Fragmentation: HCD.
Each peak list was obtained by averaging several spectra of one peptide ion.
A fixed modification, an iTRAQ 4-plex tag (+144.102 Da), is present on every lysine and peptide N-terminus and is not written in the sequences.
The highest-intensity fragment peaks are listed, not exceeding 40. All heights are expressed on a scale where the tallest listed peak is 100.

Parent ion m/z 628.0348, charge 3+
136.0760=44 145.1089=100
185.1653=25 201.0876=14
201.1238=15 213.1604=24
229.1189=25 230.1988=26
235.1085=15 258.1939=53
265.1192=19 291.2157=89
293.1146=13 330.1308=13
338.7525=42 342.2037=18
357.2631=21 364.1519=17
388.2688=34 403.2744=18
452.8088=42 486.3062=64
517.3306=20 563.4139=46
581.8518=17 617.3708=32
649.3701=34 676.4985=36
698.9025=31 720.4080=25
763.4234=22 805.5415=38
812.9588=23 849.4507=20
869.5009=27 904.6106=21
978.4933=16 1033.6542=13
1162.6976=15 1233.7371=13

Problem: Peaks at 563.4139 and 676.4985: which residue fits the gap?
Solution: It works out to 113.0846, which fits leucine or isoleucine (L/I) (residue mass 113.0841).

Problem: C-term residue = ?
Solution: Lysine, i.e. K.

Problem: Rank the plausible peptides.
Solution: LVEYAEEVELKK (prob. 99%)

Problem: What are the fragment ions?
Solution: 136.0760 [Imm-Y] | 145.1089 [cleaved tag] | 201.0876 [int(AE)] | 201.1238 [int(VE-CO)] | 229.1189 [int(VE)] | 230.1988 [a_1] | 235.1085 [int(YA)] | 258.1939 [b_1] | 265.1192 [int(EY-CO)] | 291.2157 [y_1] | 293.1146 [int(EY)] | 330.1308 [int(AEE)] | 338.7525 [y_3 2+] | 342.2037 [int(VEL)] | 357.2631 [b_2] | 364.1519 [int(EYA)] | 403.2744 [y_4 2+] | 452.8088 [y_5 2+] | 486.3062 [b_3] | 517.3306 [y_6 2+] | 563.4139 [y_2] | 581.8518 [y_7 2+] | 617.3708 [y_8 2+] | 649.3701 [b_4] | 676.4985 [y_3] | 698.9025 [y_9 2+] | 720.4080 [b_5] | 763.4234 [y_10 2+] | 805.5415 [y_4] | 812.9588 [y_11 2+] | 849.4507 [b_6] | 904.6106 [y_5] | 978.4933 [b_7] | 1033.6542 [y_6] | 1162.6976 [y_7] | 1233.7371 [y_8]